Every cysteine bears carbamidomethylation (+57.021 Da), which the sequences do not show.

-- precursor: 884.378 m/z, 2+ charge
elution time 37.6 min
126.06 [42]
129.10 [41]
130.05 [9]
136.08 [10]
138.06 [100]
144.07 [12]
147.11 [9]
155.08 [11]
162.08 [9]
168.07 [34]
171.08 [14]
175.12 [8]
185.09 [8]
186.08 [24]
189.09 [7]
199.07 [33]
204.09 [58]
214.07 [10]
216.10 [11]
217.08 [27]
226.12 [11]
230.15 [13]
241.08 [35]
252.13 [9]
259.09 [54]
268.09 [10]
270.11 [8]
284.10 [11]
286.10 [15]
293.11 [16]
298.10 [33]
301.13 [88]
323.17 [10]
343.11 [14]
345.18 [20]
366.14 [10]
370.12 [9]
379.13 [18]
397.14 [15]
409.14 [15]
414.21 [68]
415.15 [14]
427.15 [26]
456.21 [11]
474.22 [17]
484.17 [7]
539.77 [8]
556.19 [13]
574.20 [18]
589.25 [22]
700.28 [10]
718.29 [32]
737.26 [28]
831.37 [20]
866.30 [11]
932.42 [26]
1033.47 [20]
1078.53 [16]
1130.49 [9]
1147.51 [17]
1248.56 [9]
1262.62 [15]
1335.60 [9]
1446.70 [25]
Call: ESSESTNTTIEDEDT(-18.01)K - likely, 80% / ESSESTNTTIEDED(-18.01)TK - long shot, 10%
Too few site-determining ions to place the modification firmly.
Peak annotations (best match):
- 129.10: y1-H2O
- 147.11: y1
- 189.09: a2
- 199.07: b2-H2O
- 217.08: b2
- 230.15: y2
- 286.10: b3-H2O
- 345.18: y3
- 415.15: b4-H2O
- 456.21: y4-H2O
- 474.22: y4
- 589.25: y5
- 700.28: y6-H2O
- 718.29: y6
- 831.37: y7
- 932.42: y8
- 1033.47: y9
- 1130.49: y10-NH3
- 1147.51: y10
- 1248.56: y11
- 1335.60: y12

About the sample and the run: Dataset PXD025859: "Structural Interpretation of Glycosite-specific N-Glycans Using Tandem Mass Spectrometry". The sample: organism: Mus musculus; material: brain; treatment: sialidase. Protein cleavage by trypsin. Spectra were recorded on Orbitrap Fusion Lumos using HCD fragmentation.